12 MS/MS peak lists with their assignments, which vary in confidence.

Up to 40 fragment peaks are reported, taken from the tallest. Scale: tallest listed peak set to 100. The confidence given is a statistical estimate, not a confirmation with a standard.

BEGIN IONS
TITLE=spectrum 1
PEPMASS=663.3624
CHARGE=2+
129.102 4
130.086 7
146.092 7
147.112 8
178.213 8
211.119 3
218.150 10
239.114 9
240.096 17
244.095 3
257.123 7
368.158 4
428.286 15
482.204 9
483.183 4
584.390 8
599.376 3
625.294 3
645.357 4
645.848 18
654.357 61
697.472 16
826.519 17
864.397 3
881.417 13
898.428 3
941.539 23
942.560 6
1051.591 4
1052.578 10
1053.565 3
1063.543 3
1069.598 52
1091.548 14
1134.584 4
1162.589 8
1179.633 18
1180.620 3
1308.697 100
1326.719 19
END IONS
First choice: QQQDELRPLAK
Probability correct: 99%
PTMs: none
Calculated mass: 1324.7099 Da
Precursor error: +0.3 ppm
Observed mass: 1324.710 Da
Interpreted peaks: 129.10 -> y1-H2O, 130.09 -> y1-NH3, 147.11 -> y1, 218.15 -> y2, 239.11 -> b2-H2O, 240.10 -> b2-NH3, 257.12 -> b2, 368.16 -> b3-NH3, 428.29 -> y4, 483.18 -> b4-NH3, 584.39 -> y5, 654.36 -> precursor-H2O++, 697.47 -> y6, 826.52 -> y7, 881.42 -> b7-NH3, 898.43 -> b7, 941.54 -> y8, 1051.59 -> y9-H2O, 1052.58 -> y9-NH3, 1069.60 -> y9, 1091.55 -> b9-NH3, 1162.59 -> b10-NH3, 1180.62 -> y10-NH3

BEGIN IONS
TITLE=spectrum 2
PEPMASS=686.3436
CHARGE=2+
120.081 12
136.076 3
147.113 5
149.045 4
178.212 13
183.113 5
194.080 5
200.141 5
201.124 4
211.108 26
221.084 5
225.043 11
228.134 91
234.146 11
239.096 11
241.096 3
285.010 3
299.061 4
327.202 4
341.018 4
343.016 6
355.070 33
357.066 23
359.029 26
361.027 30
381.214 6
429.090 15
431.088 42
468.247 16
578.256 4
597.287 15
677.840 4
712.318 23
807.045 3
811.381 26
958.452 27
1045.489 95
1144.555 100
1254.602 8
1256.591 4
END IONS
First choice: VQVSFVDESFSK
Probability correct: 99%
PTMs: none
Calculated mass: 1370.6718 Da
Precursor error: +0.6 ppm
Observed mass: 1370.673 Da
Interpreted peaks: 120.08 -> imm(F), 147.11 -> y1, 200.14 -> a2, 211.11 -> b2-NH3, 228.13 -> b2, 234.15 -> y2, 327.20 -> b3, 381.21 -> y3, 468.25 -> y4, 597.29 -> y5, 677.84 -> precursor-NH3++, 712.32 -> y6, 811.38 -> y7, 958.45 -> y8, 1045.49 -> y9, 1144.56 -> y10, 1254.60 -> y11-H2O

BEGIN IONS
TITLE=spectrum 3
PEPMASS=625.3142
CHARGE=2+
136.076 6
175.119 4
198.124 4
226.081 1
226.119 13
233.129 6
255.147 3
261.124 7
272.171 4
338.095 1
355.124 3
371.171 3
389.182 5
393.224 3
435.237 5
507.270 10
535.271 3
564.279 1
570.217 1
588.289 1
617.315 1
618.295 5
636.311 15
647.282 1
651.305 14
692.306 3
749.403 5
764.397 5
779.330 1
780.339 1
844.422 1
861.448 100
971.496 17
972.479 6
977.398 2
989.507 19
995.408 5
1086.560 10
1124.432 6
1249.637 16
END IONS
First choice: YPQPLSEYPR
Probability correct: 99%
PTMs: none
Calculated mass: 1248.6139 Da
Precursor error: -0.0 ppm
From protein: Nuclear receptor coactivator 5 (LOC113501070, A0A7E5WCI1)
Observed mass: 1248.614 Da
Interpreted peaks: 136.08 -> imm(Y), 175.12 -> y1, 198.12 -> internal PQ-CO, 226.12 -> internal PQ, 233.13 -> a2, 255.15 -> y2-NH3, 261.12 -> b2, 272.17 -> y2, 371.17 -> b3-H2O, 389.18 -> b3, 435.24 -> y3, 535.27 -> y9-NH3++, 564.28 -> y4, 651.31 -> y5, 764.40 -> y6, 844.42 -> y7-NH3, 861.45 -> y7, 971.50 -> y8-H2O, 972.48 -> y8-NH3, 989.51 -> y8, 1086.56 -> y9

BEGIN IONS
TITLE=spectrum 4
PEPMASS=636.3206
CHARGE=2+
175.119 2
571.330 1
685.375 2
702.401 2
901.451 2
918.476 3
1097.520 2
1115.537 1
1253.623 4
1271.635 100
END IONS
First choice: [-17.0265]-QLESENSGLRR
Probability correct: 90%
PTMs: cyclisation to pyroglutamate on the N-terminus
Calculated mass: 1270.6266 Da
Precursor error: +0.1 ppm
Observed mass: 1270.627 Da
Interpreted peaks: 175.12 -> y1, 571.33 -> y5-NH3, 685.38 -> y6-NH3, 702.40 -> y6, 901.45 -> y8-NH3, 918.48 -> y8, 1097.52 -> b10, 1271.64 -> precursor

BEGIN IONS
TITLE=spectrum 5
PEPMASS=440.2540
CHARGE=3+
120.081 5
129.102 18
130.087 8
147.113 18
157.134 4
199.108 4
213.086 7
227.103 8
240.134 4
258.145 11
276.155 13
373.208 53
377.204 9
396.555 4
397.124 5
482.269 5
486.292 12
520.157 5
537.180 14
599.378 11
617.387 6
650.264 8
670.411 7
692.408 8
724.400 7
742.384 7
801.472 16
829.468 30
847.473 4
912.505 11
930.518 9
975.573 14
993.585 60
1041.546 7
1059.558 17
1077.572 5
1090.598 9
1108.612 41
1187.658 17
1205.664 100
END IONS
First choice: LPDLRPLHTEK
Probability correct: 98%
PTMs: none
Calculated mass: 1317.7405 Da
Precursor error: -0.2 ppm
Observed mass: 1317.740 Da
Interpreted peaks: 129.10 -> y1-H2O, 130.09 -> y1-NH3, 147.11 -> y1, 213.09 -> internal PD, 258.15 -> y2-H2O, 276.16 -> y2, 377.20 -> y3, 482.27 -> internal PDLR, 692.41 -> b6, 724.40 -> y6, 975.57 -> y8-H2O, 993.59 -> y8, 1090.60 -> y9-H2O, 1108.61 -> y9, 1187.66 -> y10-H2O, 1205.66 -> y10

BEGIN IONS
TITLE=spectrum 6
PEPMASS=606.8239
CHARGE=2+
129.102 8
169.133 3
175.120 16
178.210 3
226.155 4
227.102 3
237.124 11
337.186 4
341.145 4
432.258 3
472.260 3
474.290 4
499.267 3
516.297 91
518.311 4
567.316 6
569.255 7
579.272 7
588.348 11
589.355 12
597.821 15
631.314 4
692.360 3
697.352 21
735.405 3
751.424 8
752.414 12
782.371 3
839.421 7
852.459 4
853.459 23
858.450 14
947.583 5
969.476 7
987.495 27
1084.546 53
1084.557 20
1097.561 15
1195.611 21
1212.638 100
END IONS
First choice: KPENIDPMLR
Probability correct: 99%
PTMs: none
Calculated mass: 1211.6332 Da
Precursor error: +0.0 ppm
Observed mass: 1211.633 Da
Interpreted peaks: 175.12 -> y1, 226.16 -> b2, 227.10 -> internal PE, 337.19 -> b3-H2O, 341.15 -> internal PEN, 499.27 -> y4-NH3, 516.30 -> y4, 569.26 -> internal PENID, 597.82 -> precursor-H2O++, 697.35 -> b6, 858.45 -> y7, 969.48 -> y8-H2O, 987.50 -> y8, 1084.55 -> y9, 1212.64 -> precursor

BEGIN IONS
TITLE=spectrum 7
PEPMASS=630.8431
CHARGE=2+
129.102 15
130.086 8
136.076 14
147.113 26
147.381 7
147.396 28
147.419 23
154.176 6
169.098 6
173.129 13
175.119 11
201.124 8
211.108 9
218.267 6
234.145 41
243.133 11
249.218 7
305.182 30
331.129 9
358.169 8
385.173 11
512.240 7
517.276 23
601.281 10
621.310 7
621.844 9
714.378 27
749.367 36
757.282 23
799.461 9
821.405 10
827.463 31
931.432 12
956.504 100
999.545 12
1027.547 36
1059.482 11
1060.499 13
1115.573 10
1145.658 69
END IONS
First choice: DSRLELLEASK
Probability correct: 99%
PTMs: none
Calculated mass: 1259.6721 Da
Precursor error: -0.4 ppm
Observed mass: 1259.672 Da
Interpreted peaks: 129.10 -> y1-H2O, 130.09 -> y1-NH3, 147.11 -> y1, 234.15 -> y2, 243.13 -> internal LE, 305.18 -> y3, 621.84 -> precursor-H2O++, 714.38 -> b6, 827.46 -> b7, 956.50 -> b8, 999.55 -> a9, 1027.55 -> b9, 1145.66 -> y10

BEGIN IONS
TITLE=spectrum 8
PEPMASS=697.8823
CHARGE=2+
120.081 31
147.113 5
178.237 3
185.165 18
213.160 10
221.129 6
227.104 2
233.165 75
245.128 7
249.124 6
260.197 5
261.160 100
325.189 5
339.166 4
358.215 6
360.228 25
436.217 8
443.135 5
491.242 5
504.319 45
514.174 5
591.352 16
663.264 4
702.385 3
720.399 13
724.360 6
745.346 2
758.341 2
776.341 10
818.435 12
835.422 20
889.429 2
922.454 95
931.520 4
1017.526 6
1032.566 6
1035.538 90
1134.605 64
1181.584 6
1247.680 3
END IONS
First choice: FLVLSDESPFIK
Probability correct: 99%
PTMs: none
Calculated mass: 1393.7493 Da
Precursor error: +0.5 ppm
From protein: U3 small nucleolar RNA-interacting protein 2 (LOC113492116, A0A7E5VAB7)
Observed mass: 1393.750 Da
Interpreted peaks: 120.08 -> imm(F), 147.11 -> y1, 185.17 -> internal LV-CO, 213.16 -> internal LV, 233.17 -> a2, 245.13 -> internal PF, 260.20 -> y2, 261.16 -> b2, 358.22 -> internal PFI, 360.23 -> b3, 504.32 -> y4, 591.35 -> y5, 702.39 -> y6-H2O, 720.40 -> y6, 835.42 -> y7, 922.45 -> y8, 1017.53 -> y9-H2O, 1035.54 -> y9, 1134.61 -> y10, 1247.68 -> y11

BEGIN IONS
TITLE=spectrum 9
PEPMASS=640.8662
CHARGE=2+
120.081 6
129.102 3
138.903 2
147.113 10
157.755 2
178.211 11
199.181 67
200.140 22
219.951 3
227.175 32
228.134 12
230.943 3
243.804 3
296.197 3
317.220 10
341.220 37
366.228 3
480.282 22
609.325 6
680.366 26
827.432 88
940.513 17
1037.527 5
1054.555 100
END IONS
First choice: LINIFAEYGIK
Probability correct: 99%
PTMs: none
Calculated mass: 1279.7176 Da
Precursor error: +0.2 ppm
From protein: Transaldolase (LOC113508324, A0A7E5X3X2)
Observed mass: 1279.718 Da
Interpreted peaks: 120.08 -> imm(F), 129.10 -> y1-H2O, 147.11 -> y1, 199.18 -> a2, 200.14 -> internal IN-CO, 227.18 -> b2, 228.13 -> internal IN, 317.22 -> y3, 341.22 -> b3, 480.28 -> y4, 609.33 -> y5, 680.37 -> y6, 827.43 -> y7, 940.51 -> y8, 1037.53 -> y9-NH3, 1054.56 -> y9

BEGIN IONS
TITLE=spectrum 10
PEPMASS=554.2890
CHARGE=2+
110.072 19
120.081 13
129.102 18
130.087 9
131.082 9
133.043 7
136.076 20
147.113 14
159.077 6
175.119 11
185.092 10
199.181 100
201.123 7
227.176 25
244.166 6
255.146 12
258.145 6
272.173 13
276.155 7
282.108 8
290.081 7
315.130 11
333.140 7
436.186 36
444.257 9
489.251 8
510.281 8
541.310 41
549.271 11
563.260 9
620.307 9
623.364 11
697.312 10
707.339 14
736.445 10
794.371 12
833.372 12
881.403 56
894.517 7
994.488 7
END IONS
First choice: LLSSSALC[+57.0215]EK
Probability correct: 99%
PTMs: carbamidomethylation on C8
Calculated mass: 1106.5642 Da
Precursor error: -0.6 ppm
Observed mass: 1106.563 Da
Interpreted peaks: 129.10 -> y1-H2O, 130.09 -> y1-NH3, 131.08 -> internal SA-CO, 133.04 -> imm(C(cam)), 147.11 -> y1, 159.08 -> internal SA, 199.18 -> a2, 201.12 -> internal LS, 227.18 -> b2, 258.15 -> y2-H2O, 276.16 -> y2, 290.08 -> internal C[+57.0215]E, 333.14 -> internal SSSA, 436.19 -> y3, 549.27 -> y4, 620.31 -> y5, 707.34 -> y6, 794.37 -> y7, 881.40 -> y8, 994.49 -> y9

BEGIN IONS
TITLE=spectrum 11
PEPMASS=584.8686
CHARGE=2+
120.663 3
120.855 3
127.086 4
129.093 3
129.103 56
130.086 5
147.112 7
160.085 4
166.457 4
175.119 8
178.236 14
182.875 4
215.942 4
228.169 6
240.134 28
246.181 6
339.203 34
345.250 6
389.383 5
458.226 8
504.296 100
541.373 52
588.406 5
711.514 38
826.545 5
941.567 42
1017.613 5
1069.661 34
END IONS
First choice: VKDDPILLKK
Probability correct: 50%
Competing matches: VKDDPLLLKK (50%)
Observed mass: 1167.723 Da
Interpreted peaks (first sequence): 129.10 -> y1-H2O, 130.09 -> y1-NH3, 147.11 -> y1, 228.17 -> b2, 458.23 -> b4, 711.51 -> y6, 826.55 -> y7, 941.57 -> y8, 1069.66 -> y9

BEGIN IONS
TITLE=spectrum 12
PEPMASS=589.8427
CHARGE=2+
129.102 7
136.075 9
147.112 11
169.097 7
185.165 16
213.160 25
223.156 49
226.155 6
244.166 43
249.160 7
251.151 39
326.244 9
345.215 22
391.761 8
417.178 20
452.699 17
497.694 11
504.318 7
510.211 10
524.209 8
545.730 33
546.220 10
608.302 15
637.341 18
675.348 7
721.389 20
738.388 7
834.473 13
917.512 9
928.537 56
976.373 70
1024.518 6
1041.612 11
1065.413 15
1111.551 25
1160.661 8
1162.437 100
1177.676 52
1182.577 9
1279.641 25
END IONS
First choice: HILEDIITPK
Probability correct: 99%
PTMs: none
Calculated mass: 1177.6707 Da
Precursor error: +0.1 ppm
From protein: Palmitoyltransferase (LOC113499166, A0A7E5W3X5)
Observed mass: 1177.671 Da
Interpreted peaks: 129.10 -> y1-H2O, 147.11 -> y1, 223.16 -> a2, 226.16 -> y2-H2O, 244.17 -> y2, 251.15 -> b2, 345.22 -> y3, 608.30 -> b5, 721.39 -> b6, 834.47 -> b7, 917.51 -> b8-H2O, 928.54 -> y8, 1041.61 -> y9

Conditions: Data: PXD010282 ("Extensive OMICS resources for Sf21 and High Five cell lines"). Species in the dataset: Spodoptera frugiperda and Trichoplusia ni. Enzyme: trypsin. The software merged each recognised isotope cluster into one peak at charge 1.